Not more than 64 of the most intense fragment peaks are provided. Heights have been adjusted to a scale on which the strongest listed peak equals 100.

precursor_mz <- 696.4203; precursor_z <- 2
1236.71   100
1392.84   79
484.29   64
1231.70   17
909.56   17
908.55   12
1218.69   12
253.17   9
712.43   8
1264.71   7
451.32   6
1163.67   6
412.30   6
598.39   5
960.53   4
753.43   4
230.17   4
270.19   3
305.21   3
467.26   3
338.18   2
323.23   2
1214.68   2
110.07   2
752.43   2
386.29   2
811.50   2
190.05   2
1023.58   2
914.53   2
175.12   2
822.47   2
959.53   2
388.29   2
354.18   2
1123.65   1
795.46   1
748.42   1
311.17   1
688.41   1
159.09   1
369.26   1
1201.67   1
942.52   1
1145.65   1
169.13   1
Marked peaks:
451.32 y1
598.39 y2
712.43 y3
811.50 y4
908.55 y5
1023.58 y6
270.19 b2
369.26 b3
484.29 b4
253.17 b2-NH3
467.26 b4-NH3
311.17 int(PVN)
305.21 cleaved tag
Shortlist:
1) LRVDPVNFK(+304.21)	secure, 99%
Formula: C58[13C]7H107N15[15N]2O16; Precursor mass error: +0.2 ppm; Matched intensity: 29%; Cleavages seen: 7 of 8; Precursor neutral mass: 1390.826 Da; Order not shown by the fragments: L1-R2

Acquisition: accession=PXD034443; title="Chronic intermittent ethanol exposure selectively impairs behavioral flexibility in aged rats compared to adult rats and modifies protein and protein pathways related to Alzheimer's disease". The sample was prepared from Rattus norvegicus. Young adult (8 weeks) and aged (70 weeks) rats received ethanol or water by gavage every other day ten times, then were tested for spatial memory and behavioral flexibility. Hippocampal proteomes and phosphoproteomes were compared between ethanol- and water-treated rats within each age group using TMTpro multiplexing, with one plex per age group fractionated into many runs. The protease here was trypsin. Spectra from Q Exactive HF.